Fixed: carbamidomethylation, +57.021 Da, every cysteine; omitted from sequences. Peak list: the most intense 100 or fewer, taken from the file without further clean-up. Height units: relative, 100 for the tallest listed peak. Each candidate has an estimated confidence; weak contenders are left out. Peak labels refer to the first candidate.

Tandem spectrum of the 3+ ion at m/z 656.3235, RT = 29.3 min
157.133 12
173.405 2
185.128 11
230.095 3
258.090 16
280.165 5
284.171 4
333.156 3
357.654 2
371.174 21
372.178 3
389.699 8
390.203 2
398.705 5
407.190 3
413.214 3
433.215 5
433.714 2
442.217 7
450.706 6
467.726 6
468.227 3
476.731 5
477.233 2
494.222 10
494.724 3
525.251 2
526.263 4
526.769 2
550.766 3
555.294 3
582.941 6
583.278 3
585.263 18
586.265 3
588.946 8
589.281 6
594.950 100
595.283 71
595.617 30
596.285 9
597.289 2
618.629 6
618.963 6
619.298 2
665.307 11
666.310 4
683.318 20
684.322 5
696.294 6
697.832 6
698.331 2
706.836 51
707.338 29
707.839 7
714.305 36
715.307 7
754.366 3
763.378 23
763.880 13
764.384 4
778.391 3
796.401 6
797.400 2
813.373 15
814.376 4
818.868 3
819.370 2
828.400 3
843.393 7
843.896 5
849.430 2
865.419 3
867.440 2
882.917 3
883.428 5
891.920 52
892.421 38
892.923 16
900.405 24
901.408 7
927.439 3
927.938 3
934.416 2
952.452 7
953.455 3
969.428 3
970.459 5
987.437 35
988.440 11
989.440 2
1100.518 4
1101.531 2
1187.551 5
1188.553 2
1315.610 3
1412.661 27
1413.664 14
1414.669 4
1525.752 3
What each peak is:
* 157.13 = a2
* 185.13 = b2
* 230.10 = internal PC-28
* 258.09 = internal PC
* 284.17 = y2
* 357.65 = y6(2+)
* 371.17 = internal PCL
* 372.18 = internal PCL+i
* 407.19 = y7(2+)
* 413.21 = y3
* 450.71 = y8(2+)
* 468.23 = internal PCLP
* 494.22 = y9(2+)
* 494.72 = y9(2+)+i
* 525.25 = internal PCLPG
* 550.77 = y10(2+)
* 555.29 = b5
* 585.26 = y5
* 586.27 = y5+i
* 594.95 = y17(3+)
* 595.28 = y17(3+)+i
* 595.62 = y17(3+)+2i
* 596.29 = internal PCLPGA
* 597.29 = internal PCLPGA+i
* 618.63 = y18(3+)
* 618.96 = y18(3+)+i
* 619.30 = y18(3+)+2i
* 696.29 = y6-18
* 697.83 = y14-18(2+)
* 698.33 = y14-18(2+)+i
* 706.84 = y14(2+)
* 707.34 = y14(2+)+i
* 707.84 = y14(2+)+2i
* 714.31 = y6
* 715.31 = y6+i
* 754.37 = y15-18(2+)
* 763.38 = y15(2+)
* 763.88 = y15(2+)+i
* 764.38 = y15(2+)+2i
* 813.37 = y7
* 814.38 = y7+i
* 843.39 = y16(2+)
* 843.90 = y16(2+)+i
* 849.43 = b9-18
* 867.44 = b9
* 882.92 = y17-18(2+)
* 891.92 = y17(2+)
* 892.42 = y17(2+)+i
* 892.92 = y17(2+)+2i
* 900.41 = y8
* 901.41 = y8+i
* 927.44 = y18(2+)
* 927.94 = y18(2+)+i
* 969.43 = y9-18
* 987.44 = y9
* 988.44 = y9+i
* 989.44 = y9+2i
* 1100.52 = y10
* 1101.53 = y10+i
* 1187.55 = y11
* 1188.55 = y11+i
* 1315.61 = y13
* 1412.66 = y14
* 1413.66 = y14+i
* 1414.67 = y14+2i
* 1525.75 = y15
Peptide: IAPCLPGASLSSVEGDEHK (high)
Backbone bonds with an ion: 15 of 18
Taxon: Ferrimicrobium acidiphilum
Observed mass: 1965.949 Da

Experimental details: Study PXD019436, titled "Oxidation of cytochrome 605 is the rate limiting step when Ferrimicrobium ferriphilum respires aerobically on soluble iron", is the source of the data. Sample: Ferrimicrobium acidiphilum DSM 19497. Sample conditions: strain: DSM 19497; material: cells. For digestion, trypsin was used. Instrument = Orbitrap Fusion; fragmentation = HCD.